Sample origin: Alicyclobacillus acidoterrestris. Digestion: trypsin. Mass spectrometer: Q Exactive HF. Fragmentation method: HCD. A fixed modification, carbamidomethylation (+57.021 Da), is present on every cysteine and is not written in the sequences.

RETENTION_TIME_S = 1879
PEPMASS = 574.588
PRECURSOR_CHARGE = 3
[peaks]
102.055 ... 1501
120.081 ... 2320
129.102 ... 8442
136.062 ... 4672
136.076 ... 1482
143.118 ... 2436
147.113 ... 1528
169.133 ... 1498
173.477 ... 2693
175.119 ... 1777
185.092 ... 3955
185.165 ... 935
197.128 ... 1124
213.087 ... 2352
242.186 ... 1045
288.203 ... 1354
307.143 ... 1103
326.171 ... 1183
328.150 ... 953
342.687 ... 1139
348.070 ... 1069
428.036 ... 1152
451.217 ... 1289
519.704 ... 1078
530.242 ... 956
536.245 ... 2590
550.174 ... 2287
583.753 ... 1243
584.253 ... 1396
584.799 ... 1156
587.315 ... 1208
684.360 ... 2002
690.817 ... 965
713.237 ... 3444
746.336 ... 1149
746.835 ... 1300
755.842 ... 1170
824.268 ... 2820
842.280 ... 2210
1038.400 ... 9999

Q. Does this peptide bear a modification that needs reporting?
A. Yes, this peptide has phosphorylation on Y11.

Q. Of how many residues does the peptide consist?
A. 13 amino acid residues.

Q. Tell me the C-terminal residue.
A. Lysine, K.

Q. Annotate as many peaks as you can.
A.
| m/z | ion |
|---|---|
| 1038.400 | y7 |
| 129.102 | y1-H2O |
| 185.092 | a2 |
| 713.237 | y4 |
| 824.268 | y5-H2O |
| 536.245 | y12+++ |
| 213.087 | b2 |
| 550.174 | y3 |
| 842.280 | y5 |
| 684.360 | b6 |
| 147.113 | y1 |
| 102.055 | immonium E |
| 169.133 | int(PV-CO) |
| 136.076 | immonium Y |
| 584.253 | y8++ 13C |
| 746.835 | y11-H2O++ 13C |
| 583.753 | y8++ |
| 326.171 | int(PVE) |
| 746.336 | y11-H2O++ |
| 197.128 | int(PV) |
| 307.143 | y2 |
| 519.704 | y7++ |
| 242.186 | int(LK) |
| 690.817 | y10++ |
| 328.150 | int(PET) |

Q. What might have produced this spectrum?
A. DPETLKPVEYY[Phospho]CK - 0.98